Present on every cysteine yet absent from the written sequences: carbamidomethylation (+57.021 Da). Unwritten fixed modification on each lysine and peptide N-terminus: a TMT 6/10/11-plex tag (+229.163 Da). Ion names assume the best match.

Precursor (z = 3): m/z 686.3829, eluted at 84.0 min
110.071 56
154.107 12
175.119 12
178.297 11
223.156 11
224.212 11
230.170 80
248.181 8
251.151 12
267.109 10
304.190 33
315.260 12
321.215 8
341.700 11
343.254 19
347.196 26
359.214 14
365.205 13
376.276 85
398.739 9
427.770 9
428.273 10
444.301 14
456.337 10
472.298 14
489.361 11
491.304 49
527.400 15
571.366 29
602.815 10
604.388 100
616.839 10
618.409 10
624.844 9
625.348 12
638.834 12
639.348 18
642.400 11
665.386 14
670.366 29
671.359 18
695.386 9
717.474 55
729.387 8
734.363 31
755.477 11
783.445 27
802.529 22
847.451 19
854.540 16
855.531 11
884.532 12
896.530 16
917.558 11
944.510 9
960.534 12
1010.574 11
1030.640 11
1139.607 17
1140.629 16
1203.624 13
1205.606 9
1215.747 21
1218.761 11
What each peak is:
376.28 y1
491.30 y2
604.39 y3
717.47 y4
854.54 y5
427.77 y5++
359.21 b1
472.30 b2
734.36 b4
847.45 b5
960.53 b6
1203.62 b8
670.37 b4-CH4SO
783.45 b5-CH4SO
896.53 b6-CH4SO
1010.57 b7-CH4SO
444.30 a2
110.07 Imm-H
230.17 intact tag
428.27 y5++ M+1
Hits: {"EIM(+15.99)DILNEHLLDK": "confident"}
Chemical formula: C85[13C]8H155N19[15N]2O28S | Theoretical neutral mass: 2056.1280 Da | Cleavages seen: 10 of 12 | From protein: WASH complex subunit 4 (Washc4, Q3UMB9) | Protein positions: 663-675 | Organism: Mus musculus

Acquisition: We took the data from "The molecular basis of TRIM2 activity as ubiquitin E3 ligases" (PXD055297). The study's record names Homo sapiens and Mus musculus. Sample details: method: TMT isobaric labelling, high pH reversed-phase fractionation, nanoLC-MS/MS DDA; fraction: fraction 3. The enzyme used for digestion was trypsin. Fragmented by HCD.